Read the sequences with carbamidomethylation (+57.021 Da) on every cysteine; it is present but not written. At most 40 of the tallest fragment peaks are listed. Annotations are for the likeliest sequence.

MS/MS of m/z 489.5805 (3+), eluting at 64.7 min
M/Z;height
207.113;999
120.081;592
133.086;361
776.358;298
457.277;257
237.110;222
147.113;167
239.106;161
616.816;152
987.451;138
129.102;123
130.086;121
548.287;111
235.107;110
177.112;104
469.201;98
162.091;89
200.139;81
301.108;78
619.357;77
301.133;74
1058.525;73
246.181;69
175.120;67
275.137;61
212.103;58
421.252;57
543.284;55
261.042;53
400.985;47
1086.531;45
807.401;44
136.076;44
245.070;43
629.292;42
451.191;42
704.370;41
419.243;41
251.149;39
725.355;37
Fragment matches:
ion	m/z
a2	207.113
imm. F	120.081
y4	457.277
y1	147.113
y10^2	616.816
y1-H2O	129.102
y1-NH3	130.086
b2	235.107
y2	246.181
int. PN	212.103
y7^2	421.252
y9^2	543.284
Peptide: SFFDELRDPNVK
Certainty: 99%
Modifications: none; Calculated mass: 1465.7201 Da; Precursor error: -0.3 ppm; Explained intensity: 51%; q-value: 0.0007; Taxon: Homo sapiens; Residues the ladder does not order: S1-F2, D4-E5, L6-D8, P9-N10

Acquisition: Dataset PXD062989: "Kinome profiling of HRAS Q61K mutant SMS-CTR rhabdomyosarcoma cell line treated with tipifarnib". The sample was sourced from Homo sapiens. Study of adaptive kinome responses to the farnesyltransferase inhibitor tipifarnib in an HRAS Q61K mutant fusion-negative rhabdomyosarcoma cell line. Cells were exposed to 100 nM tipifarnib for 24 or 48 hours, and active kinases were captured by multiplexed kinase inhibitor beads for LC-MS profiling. Recorded for this sample: strain: SMS-CTR; material: rhabdomyosarcoma cell line; genotype: HRAS Q61K mutant; extract: multiplexed kinase inhibitor bead enrichment. The proteins were cleaved with trypsin. Instrument: Q Exactive HF, HCD.